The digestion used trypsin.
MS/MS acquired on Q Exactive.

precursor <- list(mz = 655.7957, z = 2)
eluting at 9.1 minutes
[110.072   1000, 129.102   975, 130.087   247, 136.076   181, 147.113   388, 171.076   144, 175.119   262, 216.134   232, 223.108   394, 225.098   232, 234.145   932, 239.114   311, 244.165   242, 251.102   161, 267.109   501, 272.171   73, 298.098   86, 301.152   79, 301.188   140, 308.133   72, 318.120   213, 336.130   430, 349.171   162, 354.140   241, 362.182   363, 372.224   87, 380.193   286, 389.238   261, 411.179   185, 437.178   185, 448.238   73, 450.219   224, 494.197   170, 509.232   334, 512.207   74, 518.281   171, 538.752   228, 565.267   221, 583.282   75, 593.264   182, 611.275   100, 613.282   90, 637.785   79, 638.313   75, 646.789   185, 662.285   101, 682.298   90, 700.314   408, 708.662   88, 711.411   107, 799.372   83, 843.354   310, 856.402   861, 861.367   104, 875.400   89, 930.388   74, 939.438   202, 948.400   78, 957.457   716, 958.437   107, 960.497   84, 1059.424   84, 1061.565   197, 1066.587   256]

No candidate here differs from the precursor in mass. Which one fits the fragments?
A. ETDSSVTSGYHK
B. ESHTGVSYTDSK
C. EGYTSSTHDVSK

B
Matched b and y ions stand at 1 for A, 12 for B and 3 for C.

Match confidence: 0.99
Peaks accounted for: 147.11 is y(1), 234.15 is y(2), 349.17 is y(3), 450.22 is y(4), 613.28 is y(5), 700.31 is y(6), 856.40 is y(8), 957.46 is y(9), 354.14 is b(3), 512.21 is b(5), 611.28 is b(6), 861.37 is b(8), 129.10 is y(1)-H2O, 130.09 is y(1)-NH3, 216.13 is y(2)-H2O, 682.30 is y(6)-H2O, 939.44 is y(9)-H2O, 538.75 is y(10)-H2O^2+, 336.13 is b(3)-H2O, 437.18 is b(4)-H2O, 494.20 is b(5)-H2O, 593.26 is b(6)-H2O, 843.35 is b(8)-H2O, 583.28 is a(6), 646.79 is parent-H2O^2+, 223.11 is SY-CO internal, 225.10 is SH internal, 239.11 is HT internal, 251.10 is SY internal, 110.07 is imm H, 136.08 is imm Y